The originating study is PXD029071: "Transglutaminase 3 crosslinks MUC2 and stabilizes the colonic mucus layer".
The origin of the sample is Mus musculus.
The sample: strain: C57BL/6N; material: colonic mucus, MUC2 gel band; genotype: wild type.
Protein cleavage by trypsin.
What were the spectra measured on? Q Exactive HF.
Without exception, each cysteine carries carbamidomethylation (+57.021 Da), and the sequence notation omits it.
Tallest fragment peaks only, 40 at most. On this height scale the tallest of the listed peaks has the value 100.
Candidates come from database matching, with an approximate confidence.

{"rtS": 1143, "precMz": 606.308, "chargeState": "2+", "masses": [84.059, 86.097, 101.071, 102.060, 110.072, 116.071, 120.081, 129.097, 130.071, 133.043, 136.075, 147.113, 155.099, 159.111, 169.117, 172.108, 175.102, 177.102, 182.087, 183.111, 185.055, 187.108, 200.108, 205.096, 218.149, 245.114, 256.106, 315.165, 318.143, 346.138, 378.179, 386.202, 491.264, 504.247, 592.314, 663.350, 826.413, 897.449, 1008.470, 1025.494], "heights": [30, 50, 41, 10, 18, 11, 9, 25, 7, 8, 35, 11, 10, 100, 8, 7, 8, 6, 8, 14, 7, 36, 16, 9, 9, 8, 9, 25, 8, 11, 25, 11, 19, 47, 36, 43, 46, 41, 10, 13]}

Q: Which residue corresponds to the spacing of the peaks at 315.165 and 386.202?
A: It works out to 71.037, which fits alanine (A) (residue mass 71.037).

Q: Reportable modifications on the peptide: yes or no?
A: None to report.

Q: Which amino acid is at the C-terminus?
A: K (lysine).

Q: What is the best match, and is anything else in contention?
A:
- SVQAYATLCAK, 99%

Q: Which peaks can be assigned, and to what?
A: 159.111: a2, 86.097: imm. L/I, 504.247: y9-18(2+), 826.413: y7, 663.350: y6, 101.071: imm. Q, 897.449: y8, 592.314: y5, 187.108: b2, 136.075: imm. Y, 378.179: y3, 315.165: b3, 491.264: y4, 1025.494: y9, 147.113: y1, 386.202: b4, 1008.470: y9-17, 218.149: y2, 133.043: imm. C(cam)